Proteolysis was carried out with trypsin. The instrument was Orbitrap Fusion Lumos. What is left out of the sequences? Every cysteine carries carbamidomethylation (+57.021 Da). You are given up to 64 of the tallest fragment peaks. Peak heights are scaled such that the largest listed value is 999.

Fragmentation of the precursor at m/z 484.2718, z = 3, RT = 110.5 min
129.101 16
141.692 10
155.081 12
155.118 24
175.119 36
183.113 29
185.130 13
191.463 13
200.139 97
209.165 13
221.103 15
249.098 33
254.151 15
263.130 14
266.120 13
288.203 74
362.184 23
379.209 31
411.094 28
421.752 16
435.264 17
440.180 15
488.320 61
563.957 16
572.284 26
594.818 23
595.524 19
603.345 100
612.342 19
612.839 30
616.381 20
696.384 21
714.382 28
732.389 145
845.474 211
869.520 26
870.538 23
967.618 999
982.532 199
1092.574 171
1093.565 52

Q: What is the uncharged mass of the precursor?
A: 1449.794 Da, found by subtracting 1.00728 from the m/z and multiplying the difference by 3.

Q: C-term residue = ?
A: Arginine [R].

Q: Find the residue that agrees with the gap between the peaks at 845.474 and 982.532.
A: With a residue mass of 137.059, histidine (H) matches the gap of 137.058.

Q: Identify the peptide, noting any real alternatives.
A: NLLQHLEDSLLR, almost certain

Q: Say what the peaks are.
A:
845.47 → y7
982.53 → y8
1092.57 → y9-H2O
732.39 → y6
603.35 → y5
200.14 → a2
288.20 → y2
488.32 → y4
1093.57 → y9-NH3
175.12 → y1
379.21 → internal LQH
714.38 → y6-H2O
612.34 → y10^2

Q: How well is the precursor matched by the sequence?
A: The m/z calculates to 484.2719, so the error is -0.3 ppm.

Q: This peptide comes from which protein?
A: Uncharacterized protein (g.7156, A0A1B6FAD1, Cuerna arida), residues 434 to 445.

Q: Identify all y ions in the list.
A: y1, y2, y4, y5, y6, y7, y8 and y10.

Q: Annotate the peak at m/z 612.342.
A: The m/z 612.342 peak is y10^2, meaning the last 10 residues (LQHLEDSLLR), charge 2+.